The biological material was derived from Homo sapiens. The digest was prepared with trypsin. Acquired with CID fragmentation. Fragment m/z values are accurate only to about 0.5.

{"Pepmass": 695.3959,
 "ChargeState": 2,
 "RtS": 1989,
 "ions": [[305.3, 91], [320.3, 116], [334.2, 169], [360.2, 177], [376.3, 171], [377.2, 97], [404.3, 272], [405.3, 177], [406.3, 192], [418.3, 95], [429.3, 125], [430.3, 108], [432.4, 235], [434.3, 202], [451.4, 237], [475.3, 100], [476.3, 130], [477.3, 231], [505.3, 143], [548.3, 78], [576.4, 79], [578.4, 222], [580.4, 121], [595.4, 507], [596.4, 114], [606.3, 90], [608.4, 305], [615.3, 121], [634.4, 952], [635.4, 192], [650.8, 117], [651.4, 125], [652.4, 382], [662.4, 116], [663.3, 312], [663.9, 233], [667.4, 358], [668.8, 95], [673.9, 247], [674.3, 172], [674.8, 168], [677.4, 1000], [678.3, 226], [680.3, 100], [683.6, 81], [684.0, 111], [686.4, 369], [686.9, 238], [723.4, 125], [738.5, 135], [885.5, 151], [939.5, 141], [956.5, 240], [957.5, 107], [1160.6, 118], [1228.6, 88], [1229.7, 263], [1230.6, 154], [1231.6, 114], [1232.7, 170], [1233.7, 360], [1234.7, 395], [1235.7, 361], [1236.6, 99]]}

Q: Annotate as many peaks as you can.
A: [(451.4, "y1"), (580.4, "y2"), (667.4, "y3"), (738.5, "y4"), (885.5, "y5"), (956.5, "y6"), (434.3, "b1"), (505.3, "b2"), (652.4, "b3"), (723.4, "b4"), (939.5, "b6"), (634.4, "b3-H2O"), (406.3, "a1"), (477.3, "a2"), (686.4, "precursor-H2O++"), (635.4, "b3-H2O M+1"), (957.5, "y6 M+1")]

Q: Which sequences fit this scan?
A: (tmtpro)-EAFASEK(tmtpro) - almost certain

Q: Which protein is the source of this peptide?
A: Protein timeless homolog (TIMELESS, Q9UNS1), residues 122 to 128.

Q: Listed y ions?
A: y1, y2, y3, y4, y5 and y6.

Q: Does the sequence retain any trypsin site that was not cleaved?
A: Count: 0.

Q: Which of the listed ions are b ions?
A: b1, b2, b3, b4 and b6.